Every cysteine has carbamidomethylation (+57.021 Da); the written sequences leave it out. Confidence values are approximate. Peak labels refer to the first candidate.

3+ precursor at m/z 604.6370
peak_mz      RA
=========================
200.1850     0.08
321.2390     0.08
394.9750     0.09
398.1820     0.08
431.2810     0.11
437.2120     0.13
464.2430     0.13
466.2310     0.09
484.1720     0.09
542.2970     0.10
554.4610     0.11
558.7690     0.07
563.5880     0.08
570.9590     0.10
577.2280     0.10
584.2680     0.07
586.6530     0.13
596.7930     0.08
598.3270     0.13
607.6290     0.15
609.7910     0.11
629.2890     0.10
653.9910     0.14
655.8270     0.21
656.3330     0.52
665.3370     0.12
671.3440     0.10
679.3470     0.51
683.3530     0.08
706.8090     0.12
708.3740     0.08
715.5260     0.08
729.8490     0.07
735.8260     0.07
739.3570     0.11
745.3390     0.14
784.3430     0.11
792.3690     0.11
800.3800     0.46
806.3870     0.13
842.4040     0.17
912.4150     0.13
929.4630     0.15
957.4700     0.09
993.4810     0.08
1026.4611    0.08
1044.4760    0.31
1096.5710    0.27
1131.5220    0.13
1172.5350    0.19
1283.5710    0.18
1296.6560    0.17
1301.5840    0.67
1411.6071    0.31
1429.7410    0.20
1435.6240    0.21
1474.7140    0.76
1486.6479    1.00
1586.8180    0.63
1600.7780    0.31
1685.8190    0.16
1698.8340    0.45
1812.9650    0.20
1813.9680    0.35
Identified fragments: 437.2120 -> y3, 679.3470 -> y6, 706.8090 -> y12-NH3++, 800.3800 -> y14++, 842.4040 -> y7, 912.4150 -> y8-NH3, 929.4630 -> y8, 1026.4611 -> y9-H2O, 1044.4760 -> y9, 1172.5350 -> y10, 1283.5710 -> y11-H2O, 1301.5840 -> y11, 1411.6071 -> y12-H2O, 1486.6479 -> y13, 1698.8340 -> y15
Assignment: IVLGQEQDSYGGKFDR
Posterior probability: 0.99
PTMs: none | Molecular formula: C79H122N22O27 | Calculated mass: 1810.8850 Da | From protein: Serum amyloid P-component (APCS, P02743) | Residues: 150-165 | Taxon: Homo sapiens | Stretches of unproven order: G4-Q5, G11-K13, F14-R16

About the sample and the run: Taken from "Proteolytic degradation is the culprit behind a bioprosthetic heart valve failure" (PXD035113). Sample origin: Homo sapiens. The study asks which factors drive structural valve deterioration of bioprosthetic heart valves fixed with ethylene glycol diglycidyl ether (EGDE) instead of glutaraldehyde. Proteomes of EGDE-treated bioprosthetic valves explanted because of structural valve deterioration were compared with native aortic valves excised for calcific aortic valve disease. The digest was prepared with trypsin. Spectra from maXis.